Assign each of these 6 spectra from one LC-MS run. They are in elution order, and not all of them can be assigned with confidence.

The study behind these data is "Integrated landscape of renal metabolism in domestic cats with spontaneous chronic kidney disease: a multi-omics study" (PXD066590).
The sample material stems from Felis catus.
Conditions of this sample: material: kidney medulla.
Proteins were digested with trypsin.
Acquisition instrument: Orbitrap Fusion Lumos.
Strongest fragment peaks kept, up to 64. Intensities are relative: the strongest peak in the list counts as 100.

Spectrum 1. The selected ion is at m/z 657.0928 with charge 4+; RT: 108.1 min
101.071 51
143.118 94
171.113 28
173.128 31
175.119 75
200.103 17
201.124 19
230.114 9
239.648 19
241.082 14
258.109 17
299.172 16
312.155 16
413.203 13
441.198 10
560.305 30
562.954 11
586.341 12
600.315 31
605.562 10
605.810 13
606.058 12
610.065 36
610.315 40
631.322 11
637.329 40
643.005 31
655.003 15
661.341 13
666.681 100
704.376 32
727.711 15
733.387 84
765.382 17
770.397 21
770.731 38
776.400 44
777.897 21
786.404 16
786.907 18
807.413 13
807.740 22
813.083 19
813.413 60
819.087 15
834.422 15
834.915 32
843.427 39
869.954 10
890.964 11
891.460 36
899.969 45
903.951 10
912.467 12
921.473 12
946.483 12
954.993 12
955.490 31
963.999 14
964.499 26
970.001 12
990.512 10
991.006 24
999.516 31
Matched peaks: imm Q at 101.071; a2 at 143.118; b2 at 171.113; internal SL-CO at 173.128; y1 at 175.119; internal AQ at 200.103; internal SL at 201.124; internal QE-CO at 230.114; y3^2+ at 239.648; internal QE at 258.109; b3 at 299.172; y8^2+ at 560.305; y14^3+ at 600.315; b6-H2O at 610.315; y15^3+ at 643.005; y16^3+ at 666.681; y17^3+ at 704.376; y18^3+ at 733.387; y19^3+ at 776.400; y12-NH3^2+ at 777.897; y12^2+ at 786.404; y12^2+ isotope at 786.907; y20^3+ at 819.087; y13-H2O^2+ at 834.422; y13-NH3^2+ at 834.915; y13^2+ at 843.427; y14-H2O^2+ at 890.964; y14-NH3^2+ at 891.460; y14^2+ at 899.969; y7-NH3 at 946.483; y15-H2O^2+ at 954.993; y15-NH3^2+ at 955.490; y15^2+ at 963.999; y15^2+ isotope at 964.499; y16-H2O^2+ at 990.512; y16-NH3^2+ at 991.006; y16^2+ at 999.516
Proposed peptides:
- GLQESLAQLNSHLDRQVEEFRR 99%
Formula: C111H181N37O37; Monoisotopic mass: 2624.3419 Da; Explained intensity: 71%

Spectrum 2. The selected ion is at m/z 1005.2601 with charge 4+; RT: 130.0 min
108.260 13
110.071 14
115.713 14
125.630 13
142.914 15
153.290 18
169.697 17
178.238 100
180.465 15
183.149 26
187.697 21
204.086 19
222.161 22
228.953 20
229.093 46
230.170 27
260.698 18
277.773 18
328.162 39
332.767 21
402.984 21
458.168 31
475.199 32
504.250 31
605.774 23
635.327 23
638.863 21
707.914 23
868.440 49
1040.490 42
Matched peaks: imm H at 110.071; b2 at 229.093; whole tag at 230.170; b3 at 328.162; b4-NH3 at 458.168; b4 at 475.199; y5 at 504.250; y9 at 868.440; y11 at 1040.490
Proposed peptides:
- NNVM[Oxidation]LQPLQSDTPYK[TMT6plex]ITVIAVYEDGDGGHLTGNGR 60%

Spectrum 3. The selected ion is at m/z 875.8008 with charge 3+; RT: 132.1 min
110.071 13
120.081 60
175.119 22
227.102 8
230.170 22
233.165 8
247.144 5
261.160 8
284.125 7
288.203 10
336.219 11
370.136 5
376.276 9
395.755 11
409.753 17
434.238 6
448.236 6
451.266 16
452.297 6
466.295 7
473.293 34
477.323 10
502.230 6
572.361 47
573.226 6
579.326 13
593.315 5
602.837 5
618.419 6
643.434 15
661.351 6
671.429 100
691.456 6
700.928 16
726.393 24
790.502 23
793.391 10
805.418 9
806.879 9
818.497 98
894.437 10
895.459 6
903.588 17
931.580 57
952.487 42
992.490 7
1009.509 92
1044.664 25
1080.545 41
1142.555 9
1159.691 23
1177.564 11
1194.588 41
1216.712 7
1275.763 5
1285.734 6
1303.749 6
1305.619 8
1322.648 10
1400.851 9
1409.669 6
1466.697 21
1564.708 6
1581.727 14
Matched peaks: imm F at 120.081; y1 at 175.119; internal PE at 227.102; whole tag at 230.170; internal FL-CO at 233.165; internal VF at 247.144; internal FL at 261.160; internal GPE at 284.125; y2 at 288.203; b4^2+ at 336.219; b5^2+ at 409.753; y3-NH3 at 434.238; y3 at 451.266; b6^2+ at 466.295; b2 at 473.293; internal PEFQ at 502.230; b3 at 572.361; y4 at 579.326; a4 at 643.434; b4 at 671.429; y5 at 726.393; a5 at 790.502; b5 at 818.497; a6 at 903.588; b6 at 931.580; y7 at 952.487; y8-NH3 at 992.490; y8 at 1009.509; b7 at 1044.664; y9 at 1080.545; b8 at 1159.691; y10-NH3 at 1177.564; y10 at 1194.588; b9 at 1216.712; b10-H2O at 1285.734; b10 at 1303.749; y11-NH3 at 1305.619; y11 at 1322.648; y12 at 1409.669; y13 at 1466.697; y14-NH3 at 1564.708; y14 at 1581.727
Proposed peptides:
- K[TMT6plex]DVVFLIDGSQNAGPEFQYIR 99%
Formula: C117[13C]4H186N29[15N]O35; Monoisotopic mass: 2624.3801 Da; Explained intensity: 85%

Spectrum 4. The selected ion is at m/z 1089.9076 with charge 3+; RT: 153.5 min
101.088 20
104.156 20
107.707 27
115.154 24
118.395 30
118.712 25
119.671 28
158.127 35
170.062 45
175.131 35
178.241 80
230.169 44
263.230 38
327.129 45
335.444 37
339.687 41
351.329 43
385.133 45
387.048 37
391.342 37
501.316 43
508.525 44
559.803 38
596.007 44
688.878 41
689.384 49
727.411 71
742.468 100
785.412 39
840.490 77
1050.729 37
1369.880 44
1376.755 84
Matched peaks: whole tag at 230.169; y4 at 501.316; y12^2+ at 688.878; y12^2+ isotope at 689.384; y6 at 727.411; b6 at 742.468; y7 at 840.490; y12 at 1376.755
Proposed peptides:
- [TMT6plex]-LGGTALAQC[Carbamidomethyl]FSQLGEQPPNLDLPENLVR isolated at M+1 60%

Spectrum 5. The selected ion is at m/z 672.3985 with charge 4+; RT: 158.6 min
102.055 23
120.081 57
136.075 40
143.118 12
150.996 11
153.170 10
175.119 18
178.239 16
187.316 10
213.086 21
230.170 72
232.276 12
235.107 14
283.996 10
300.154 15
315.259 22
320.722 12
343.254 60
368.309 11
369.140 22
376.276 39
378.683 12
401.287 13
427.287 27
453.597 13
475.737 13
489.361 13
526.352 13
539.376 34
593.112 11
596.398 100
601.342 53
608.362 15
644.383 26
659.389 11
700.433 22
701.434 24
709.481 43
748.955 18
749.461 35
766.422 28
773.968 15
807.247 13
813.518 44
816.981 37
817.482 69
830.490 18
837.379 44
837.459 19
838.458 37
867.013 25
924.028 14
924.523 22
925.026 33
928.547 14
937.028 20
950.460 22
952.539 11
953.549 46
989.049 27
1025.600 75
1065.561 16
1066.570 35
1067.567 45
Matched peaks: imm E at 102.055; imm Y at 136.075; y1 at 175.119; whole tag at 230.170; internal GLE at 300.154; a1 at 315.259; b1 at 343.254; y3 at 401.287; b3 at 539.376; b4 at 596.398; internal SK[TMT6plex]Y at 608.362; internal DVSK[TMT6plex] at 659.389; y6 at 700.433; y6 isotope at 701.434; b5 at 709.481; b10^2+ at 748.955; b10^2+ isotope at 749.461; y7 at 813.518; y12^2+ at 816.981; y12^2+ isotope at 817.482; b11^2+ at 830.490; y14^2+ at 924.028; y14^2+ isotope at 924.523; y14^2+ 2nd isotope at 925.026; y8 at 928.547; b7 at 953.549; y9 at 1025.600
Proposed peptides:
- [TMT6plex]-LPVGLEDVSK[TMT6plex]YPDLVAELLR isolated at M+2 99%
Formula: C118[13C]8H208N26[15N]2O35; Monoisotopic mass: 2683.5566 Da; Explained intensity: 54%

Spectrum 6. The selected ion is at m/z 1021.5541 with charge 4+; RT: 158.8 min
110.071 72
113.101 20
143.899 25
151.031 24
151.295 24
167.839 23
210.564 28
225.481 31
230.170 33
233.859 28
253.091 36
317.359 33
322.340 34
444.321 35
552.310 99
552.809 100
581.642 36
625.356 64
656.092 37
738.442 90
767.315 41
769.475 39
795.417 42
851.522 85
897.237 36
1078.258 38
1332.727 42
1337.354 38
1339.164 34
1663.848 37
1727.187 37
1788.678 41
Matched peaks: imm H at 110.071; whole tag at 230.170; b7^2+ at 552.310; b7^2+ isotope at 552.809; b3 at 625.356; b4 at 738.442; b12^2+ at 795.417; b5 at 851.522; y19^2+ at 1332.727
Proposed peptides:
- [TMT6plex]-TFFILHDINSDGVLDEQELEALFTK[TMT6plex]ELEK[TMT6plex] isolated at M+2 55%